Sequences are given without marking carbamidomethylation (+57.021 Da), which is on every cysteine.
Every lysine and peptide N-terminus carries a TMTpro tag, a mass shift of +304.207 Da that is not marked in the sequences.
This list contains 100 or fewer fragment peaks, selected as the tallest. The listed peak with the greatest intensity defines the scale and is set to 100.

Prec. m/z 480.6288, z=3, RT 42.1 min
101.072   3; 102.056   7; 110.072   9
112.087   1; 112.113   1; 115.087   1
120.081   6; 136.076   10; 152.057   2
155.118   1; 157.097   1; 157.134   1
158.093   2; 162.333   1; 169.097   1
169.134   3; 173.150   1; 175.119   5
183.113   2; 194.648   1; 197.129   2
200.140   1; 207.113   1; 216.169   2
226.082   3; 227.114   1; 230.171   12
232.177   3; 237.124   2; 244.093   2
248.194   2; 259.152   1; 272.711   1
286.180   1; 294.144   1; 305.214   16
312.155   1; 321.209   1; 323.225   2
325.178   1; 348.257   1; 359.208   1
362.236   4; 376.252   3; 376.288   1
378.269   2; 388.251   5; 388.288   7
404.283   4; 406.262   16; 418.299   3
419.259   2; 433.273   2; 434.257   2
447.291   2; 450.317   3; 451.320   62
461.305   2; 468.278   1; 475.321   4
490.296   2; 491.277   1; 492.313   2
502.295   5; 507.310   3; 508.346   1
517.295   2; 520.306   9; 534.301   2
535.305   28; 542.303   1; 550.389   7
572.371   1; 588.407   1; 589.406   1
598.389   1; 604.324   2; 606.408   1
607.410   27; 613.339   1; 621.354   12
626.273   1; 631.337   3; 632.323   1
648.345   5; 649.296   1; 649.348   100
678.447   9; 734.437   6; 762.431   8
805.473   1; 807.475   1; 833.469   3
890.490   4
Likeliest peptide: TENIAGVK
Conf.: almost certain, 99%
PTMs: only the fixed ones
Elemental formula: C51[13C]14H112N12[15N]4O19
Calculated mass: 1438.8641 Da
Intensity explained: 64%
Protein match: V-type proton ATPase subunit D (VHA-D, Q9XGM1)
Position in protein: 100-107
Stretches of unproven order: none
Fragment matches: 102.06 (E immonium); 157.10 (internal GV); 226.08 (internal EN-H2O); 244.09 (internal EN); 305.21 (cleaved tag); 378.27 (a1); 406.26 (b1); 451.32 (y1); 507.31 (a2); 517.30 (b2-H2O); 535.31 (b2); 550.39 (y2); 607.41 (y3); 621.35 (a3); 631.34 (b3-H2O); 632.32 (b3-NH3); 649.35 (b3); 678.45 (y4); 734.44 (a4); 762.43 (b4); 805.47 (a5); 833.47 (b5); 890.49 (b6)

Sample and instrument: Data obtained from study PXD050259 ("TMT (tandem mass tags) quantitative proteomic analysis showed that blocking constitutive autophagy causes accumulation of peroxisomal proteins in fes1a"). Sample: Arabidopsis thaliana. Recorded for this sample: material: seedlings; medium: MS solid medium. Enzyme: trypsin. Fragmentation was carried out by HCD, with Q Exactive HF as the instrument.